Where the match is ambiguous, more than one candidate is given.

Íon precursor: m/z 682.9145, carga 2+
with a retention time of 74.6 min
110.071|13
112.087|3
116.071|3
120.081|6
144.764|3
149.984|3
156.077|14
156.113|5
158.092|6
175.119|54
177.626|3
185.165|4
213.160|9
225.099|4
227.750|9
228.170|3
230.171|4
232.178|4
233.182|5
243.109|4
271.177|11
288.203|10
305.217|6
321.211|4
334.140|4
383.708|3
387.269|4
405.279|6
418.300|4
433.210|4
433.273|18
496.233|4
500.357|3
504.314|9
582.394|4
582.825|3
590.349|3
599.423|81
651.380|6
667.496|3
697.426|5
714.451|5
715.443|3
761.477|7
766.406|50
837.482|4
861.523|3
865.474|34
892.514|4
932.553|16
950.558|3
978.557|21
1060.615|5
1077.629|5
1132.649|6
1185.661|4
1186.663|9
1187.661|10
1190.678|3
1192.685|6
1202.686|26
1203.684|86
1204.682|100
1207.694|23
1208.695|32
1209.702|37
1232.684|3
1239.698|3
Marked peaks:
175.119,y1 +R
288.203,y2 +L
387.269,y3 +V
500.357,y4 +L
599.423,y5 +V
714.451,y6 +D
861.523,y7 +F
932.553,y8 +A
433.273,b1 +(tmtpro)-Q
504.314,b2 +A
651.380,b3 +F
766.406,b4 +D
865.474,b5 +V
978.557,b6 +L
1077.629,b7 +V
158.092,y1-NH3
271.177,y2-NH3
582.394,y5-NH3
697.426,y6-NH3
405.279,a1
837.482,a5
950.558,a6
185.165,int(VL-CO)
213.160,int(VL)
334.140,int(AFD)
433.210,int(AFDV)
112.087,Imm-R-NH3
120.081,Imm-F
305.217,tag ion
Interpretation: (tmtpro)-QAFDVLVLR 0.99
Molecular formula: C57[13C]7H106N14[15N]2O16
Mass error: -0.3 ppm
Share of listed intensity explained: 46%
Organism: Homo sapiens
Measured neutral mass: 1363.814 Da
Order taken from the database: none

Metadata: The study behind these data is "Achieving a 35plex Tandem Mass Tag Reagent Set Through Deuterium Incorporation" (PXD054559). The sample under study is from Homo sapiens. Conditions of this sample: material: cells. The peptides result from digestion with trypsin. The technique used to fragment the peptides was HCD.